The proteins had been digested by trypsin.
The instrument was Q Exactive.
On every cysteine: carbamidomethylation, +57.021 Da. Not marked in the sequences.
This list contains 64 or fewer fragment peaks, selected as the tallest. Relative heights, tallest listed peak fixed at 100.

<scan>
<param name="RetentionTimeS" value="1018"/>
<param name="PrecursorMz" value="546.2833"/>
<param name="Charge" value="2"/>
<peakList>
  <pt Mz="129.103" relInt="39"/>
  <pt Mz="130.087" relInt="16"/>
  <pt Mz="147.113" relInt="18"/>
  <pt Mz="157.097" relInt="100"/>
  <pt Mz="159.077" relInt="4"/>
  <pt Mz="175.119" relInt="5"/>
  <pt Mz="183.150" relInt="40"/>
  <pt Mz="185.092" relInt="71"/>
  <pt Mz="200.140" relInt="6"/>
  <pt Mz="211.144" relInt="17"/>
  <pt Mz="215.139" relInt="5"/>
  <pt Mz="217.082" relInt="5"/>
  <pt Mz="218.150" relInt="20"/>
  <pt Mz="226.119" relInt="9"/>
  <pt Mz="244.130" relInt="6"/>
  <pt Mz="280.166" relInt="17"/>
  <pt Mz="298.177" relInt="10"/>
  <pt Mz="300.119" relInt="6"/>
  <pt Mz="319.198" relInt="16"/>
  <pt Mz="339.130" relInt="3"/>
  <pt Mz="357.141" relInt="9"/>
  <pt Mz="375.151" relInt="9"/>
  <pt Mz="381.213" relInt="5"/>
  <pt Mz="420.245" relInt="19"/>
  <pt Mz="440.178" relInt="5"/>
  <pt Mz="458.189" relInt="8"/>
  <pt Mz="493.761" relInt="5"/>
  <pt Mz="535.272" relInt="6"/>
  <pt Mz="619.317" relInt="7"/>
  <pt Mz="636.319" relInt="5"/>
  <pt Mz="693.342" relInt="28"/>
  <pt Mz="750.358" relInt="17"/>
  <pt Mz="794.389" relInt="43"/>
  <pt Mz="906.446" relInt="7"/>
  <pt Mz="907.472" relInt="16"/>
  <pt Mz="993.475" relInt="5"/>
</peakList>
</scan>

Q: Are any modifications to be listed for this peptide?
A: No.

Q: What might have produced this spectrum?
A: SPLTGTDTTAK (confidence 99%)

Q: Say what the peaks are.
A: 147.113 [y1], 218.150 [y2], 319.198 [y3], 420.245 [y4], 535.272 [y5], 636.319 [y6], 693.342 [y7], 794.389 [y8], 907.472 [y9], 185.092 [b2], 298.177 [b3], 129.103 [y1-H2O], 130.087 [y1-NH3], 200.140 [y2-H2O], 493.761 [y10-H2O 2+], 280.166 [b3-H2O], 381.213 [b4-H2O], 157.097 [a2], 159.077 [TG internal], 183.150 [PL-CO internal], 211.144 [PL internal], 215.139 [LT internal], 217.082 [TD internal], 375.151 [TGTD internal]

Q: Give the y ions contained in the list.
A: y1, y2, y3, y4, y5, y6, y7, y8 and y9.

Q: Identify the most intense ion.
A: You are looking at a2 at m/z 157.097, which corresponds to the first 2 residues (SP), charge 1+, minus CO.

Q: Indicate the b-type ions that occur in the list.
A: b2 and b3.